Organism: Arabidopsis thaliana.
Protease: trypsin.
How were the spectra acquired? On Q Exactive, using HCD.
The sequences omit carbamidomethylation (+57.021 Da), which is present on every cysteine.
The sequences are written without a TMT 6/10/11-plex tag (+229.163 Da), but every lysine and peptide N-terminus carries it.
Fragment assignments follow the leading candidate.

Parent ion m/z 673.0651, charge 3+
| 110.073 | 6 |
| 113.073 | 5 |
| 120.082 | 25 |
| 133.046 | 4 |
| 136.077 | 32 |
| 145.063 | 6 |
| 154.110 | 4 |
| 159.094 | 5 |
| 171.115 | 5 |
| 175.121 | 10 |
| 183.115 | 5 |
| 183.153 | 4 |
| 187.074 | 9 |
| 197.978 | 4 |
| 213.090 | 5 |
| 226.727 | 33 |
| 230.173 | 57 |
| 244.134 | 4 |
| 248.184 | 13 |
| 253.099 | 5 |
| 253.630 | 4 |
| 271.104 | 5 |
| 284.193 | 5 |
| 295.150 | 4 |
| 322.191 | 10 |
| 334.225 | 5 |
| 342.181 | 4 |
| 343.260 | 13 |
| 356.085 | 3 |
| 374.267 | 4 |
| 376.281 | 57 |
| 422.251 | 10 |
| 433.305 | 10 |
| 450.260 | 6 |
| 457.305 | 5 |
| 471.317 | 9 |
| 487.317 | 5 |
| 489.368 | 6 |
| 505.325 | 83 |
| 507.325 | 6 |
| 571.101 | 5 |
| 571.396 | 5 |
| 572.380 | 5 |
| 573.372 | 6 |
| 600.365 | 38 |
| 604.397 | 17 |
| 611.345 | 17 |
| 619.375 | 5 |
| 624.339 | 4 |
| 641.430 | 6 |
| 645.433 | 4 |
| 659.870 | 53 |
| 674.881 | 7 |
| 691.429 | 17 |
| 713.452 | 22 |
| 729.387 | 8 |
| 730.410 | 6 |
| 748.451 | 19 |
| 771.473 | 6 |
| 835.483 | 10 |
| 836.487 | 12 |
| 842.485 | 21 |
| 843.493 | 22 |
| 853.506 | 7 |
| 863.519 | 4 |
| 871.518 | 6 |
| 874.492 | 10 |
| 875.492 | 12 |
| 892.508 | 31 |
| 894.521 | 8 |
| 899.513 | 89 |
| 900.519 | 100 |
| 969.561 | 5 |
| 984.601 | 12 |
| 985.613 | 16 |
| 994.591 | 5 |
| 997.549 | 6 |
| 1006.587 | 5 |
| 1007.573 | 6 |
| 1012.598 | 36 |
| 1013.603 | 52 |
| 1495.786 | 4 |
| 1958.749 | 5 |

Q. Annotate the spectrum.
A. 376.281 is y(1)+, 505.325 is y(2)+, 604.397 is y(3)+, 691.429 is y(4)+, 748.451 is y(5)+, 835.483 is y(6)+, 892.508 is y(7)+, 343.260 is b(1)+, 471.317 is b(2)+, 600.365 is b(3)+, 713.452 is b(4)+, 842.485 is b(5)+, 899.513 is b(6)+, 1012.598 is b(7)+, 487.317 is y(2)-H2O+, 874.492 is y(7)-H2O+, 875.492 is y(7)-NH3+, 994.591 is b(7)-H2O+, 871.518 is a(6)+, 984.601 is a(7)+, 145.063 is internal GS, 171.115 is internal GL, 187.074 is internal EG, 244.134 is internal GSV, 230.173 is cleaved tag, 843.493 is b(5)+ 13C, 900.519 is b(6)+ 13C

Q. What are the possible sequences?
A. IQELEGLIGSGSVEK
ID confidence: 99%

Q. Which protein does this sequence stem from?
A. WIT1/2 N-terminal helical bundle domain-containing protein (AXX17_At2g28560, A0A178VW20), residues 906 to 920 (shared; other genes: 4).

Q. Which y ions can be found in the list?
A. y1, y2, y3, y4, y5, y6 and y7.

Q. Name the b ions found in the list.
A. b1, b2, b3, b4, b5, b6 and b7.

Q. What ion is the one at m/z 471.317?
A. The ion b(2)+ gives the peak at m/z 471.317; it corresponds to the first 2 residues (IQ), charge 1+.